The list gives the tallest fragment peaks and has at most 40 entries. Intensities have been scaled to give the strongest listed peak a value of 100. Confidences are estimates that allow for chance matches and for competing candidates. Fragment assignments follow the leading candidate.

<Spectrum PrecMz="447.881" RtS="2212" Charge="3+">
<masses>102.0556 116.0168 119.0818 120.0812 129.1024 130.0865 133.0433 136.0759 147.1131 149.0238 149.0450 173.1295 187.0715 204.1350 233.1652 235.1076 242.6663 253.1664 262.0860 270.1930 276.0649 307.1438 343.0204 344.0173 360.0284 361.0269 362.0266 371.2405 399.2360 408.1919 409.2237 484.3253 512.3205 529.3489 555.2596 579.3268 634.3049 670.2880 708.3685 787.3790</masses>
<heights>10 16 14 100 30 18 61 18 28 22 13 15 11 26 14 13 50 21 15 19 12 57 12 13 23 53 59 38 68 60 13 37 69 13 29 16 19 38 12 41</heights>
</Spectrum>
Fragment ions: 147.1131: y1 +K, 307.1438: y2 +C[Carbamidomethyl], 408.1919: y3 +T, 555.2596: y4 +F, 670.2880: y5 +D, 270.1930: b2 +IR, 399.2360: b3 +E, 512.3205: b4 +I, 787.3790: b6 +C[Carbamidomethyl]D, 129.1024: y1-H2O, 130.0865: y1-NH3, 253.1664: b2-NH3, 371.2405: a3, 484.3253: a4, 262.0860: int. TC[Carbamidomethyl], 276.0649: int. C[Carbamidomethyl]D, 102.0556: imm E, 120.0812: imm F, 133.0433: imm C(cam)
Hits:
#1 IREIC[Carbamidomethyl]DFTC[Carbamidomethyl]K (prob. 99%)
Modified residues: carbamidomethylation on C5 and carbamidomethylation on C9
Calculated mass: 1340.6217 Da
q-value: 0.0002

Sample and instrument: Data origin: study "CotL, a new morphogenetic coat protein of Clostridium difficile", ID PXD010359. The sample is from Clostridioides difficile 630. Experimental condition: strain: 630; material: spores; extract: total spore proteins, urea 8 M. Enzyme used for proteolysis: trypsin. Note that the data were acquired on Q Exactive HF with HCD fragmentation.